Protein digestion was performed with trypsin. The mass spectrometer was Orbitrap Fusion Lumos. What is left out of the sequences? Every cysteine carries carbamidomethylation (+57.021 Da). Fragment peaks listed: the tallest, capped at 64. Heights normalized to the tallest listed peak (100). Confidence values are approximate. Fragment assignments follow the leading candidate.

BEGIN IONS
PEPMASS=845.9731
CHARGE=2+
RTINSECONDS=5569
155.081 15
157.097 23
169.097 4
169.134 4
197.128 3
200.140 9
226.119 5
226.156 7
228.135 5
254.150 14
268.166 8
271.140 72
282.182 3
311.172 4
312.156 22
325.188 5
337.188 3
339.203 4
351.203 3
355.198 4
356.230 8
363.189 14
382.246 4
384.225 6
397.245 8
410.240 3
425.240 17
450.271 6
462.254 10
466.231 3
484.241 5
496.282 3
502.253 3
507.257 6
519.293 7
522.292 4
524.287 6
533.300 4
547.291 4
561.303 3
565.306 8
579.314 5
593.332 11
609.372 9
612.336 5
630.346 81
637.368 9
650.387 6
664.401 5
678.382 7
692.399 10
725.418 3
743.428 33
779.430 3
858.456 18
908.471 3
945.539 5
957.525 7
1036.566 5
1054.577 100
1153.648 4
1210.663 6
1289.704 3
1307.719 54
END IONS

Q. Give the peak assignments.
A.
m/z 155.081: int PG
m/z 157.097: b2
m/z 169.097: int PA
m/z 169.134: int VP-CO
m/z 197.128: int VP
m/z 200.140: int NL-CO
m/z 228.135: int NL
m/z 254.150: int PGV
m/z 268.166: int LPG
m/z 271.140: b3
m/z 282.182: int LPA
m/z 312.156: int PVD
m/z 325.188: int NLP
m/z 351.203: int PGVP
m/z 355.198: int PAVS
m/z 356.230: a4
m/z 363.189: y3
m/z 384.225: b4
m/z 425.240: int PVDL
m/z 450.271: int PGVPV
m/z 462.254: y4
m/z 484.241: int PAVSE
m/z 522.292: int PVDLP
m/z 593.332: int PVDLPA
m/z 609.372: a7
m/z 612.336: y6-H2O
m/z 630.346: y6
m/z 637.368: b7
m/z 725.418: y7-H2O
m/z 743.428: y7
m/z 858.456: y8
m/z 957.525: y9
m/z 1036.566: y10-H2O
m/z 1054.577: y10
m/z 1153.648: y11
m/z 1210.663: y12
m/z 1289.704: y13-H2O
m/z 1307.719: y13

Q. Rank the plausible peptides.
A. GVNLPGVPVDLPAVSEK
Estimated confidence: 0.99

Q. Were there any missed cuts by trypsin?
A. No site was missed.